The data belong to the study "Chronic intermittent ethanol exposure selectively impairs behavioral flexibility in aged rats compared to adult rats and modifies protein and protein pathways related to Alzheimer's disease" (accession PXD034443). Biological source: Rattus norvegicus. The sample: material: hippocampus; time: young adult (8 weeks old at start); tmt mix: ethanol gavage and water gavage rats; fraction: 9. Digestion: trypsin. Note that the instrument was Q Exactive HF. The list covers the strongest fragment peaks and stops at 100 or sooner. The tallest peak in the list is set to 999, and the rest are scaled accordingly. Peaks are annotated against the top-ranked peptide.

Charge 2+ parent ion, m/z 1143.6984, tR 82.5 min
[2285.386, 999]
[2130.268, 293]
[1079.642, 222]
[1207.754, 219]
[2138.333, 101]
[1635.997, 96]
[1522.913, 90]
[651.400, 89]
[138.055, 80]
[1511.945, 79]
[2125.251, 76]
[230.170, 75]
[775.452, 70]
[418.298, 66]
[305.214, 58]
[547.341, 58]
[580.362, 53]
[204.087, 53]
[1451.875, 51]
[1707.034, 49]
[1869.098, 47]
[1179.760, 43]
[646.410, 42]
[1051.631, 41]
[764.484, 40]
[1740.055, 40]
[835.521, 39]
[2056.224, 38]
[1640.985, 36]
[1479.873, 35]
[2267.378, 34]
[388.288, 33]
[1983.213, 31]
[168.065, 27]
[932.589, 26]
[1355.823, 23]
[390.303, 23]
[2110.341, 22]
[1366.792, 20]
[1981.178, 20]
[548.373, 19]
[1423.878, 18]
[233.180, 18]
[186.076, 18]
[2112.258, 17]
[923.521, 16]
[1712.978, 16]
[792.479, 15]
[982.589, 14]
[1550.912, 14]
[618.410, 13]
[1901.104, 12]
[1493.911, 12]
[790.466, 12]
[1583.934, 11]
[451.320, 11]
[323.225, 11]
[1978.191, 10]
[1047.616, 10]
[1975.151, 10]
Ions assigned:
intact tag	305.214
a1	390.303
b1	418.298
b2	547.341
y2	580.362
a3	618.410
b3	646.410
y3	651.400
y4	764.484
b4	775.452
int(EVEK(tmtpro))	790.466
y5	835.521
int(PFAIAK(tmtpro))	932.589
y6	982.589
y7	1079.642
a5	1179.760
b5	1207.754
a7	1423.878
b7	1451.875
y8	1511.945
b8	1522.913
b9	1635.997
y9	1640.985
b10	1707.034
y10	1740.055
y11	1869.098
Best candidate: (tmtpro)-IEVEK(tmtpro)PFAIAK(tmtpro)E (0.99)
Mods: a TMTpro tag on the N-terminus, a TMTpro tag on K5 and a TMTpro tag on K11
Mass error: +0.3 ppm
Explained intensity: 42%
Cleavages seen: 10 of 11
Protein: Peptidyl-prolyl cis-trans isomerase B (Ppib, P24368)
Precursor neutral mass: 2285.382 Da
Stretches of unproven order: K11-E12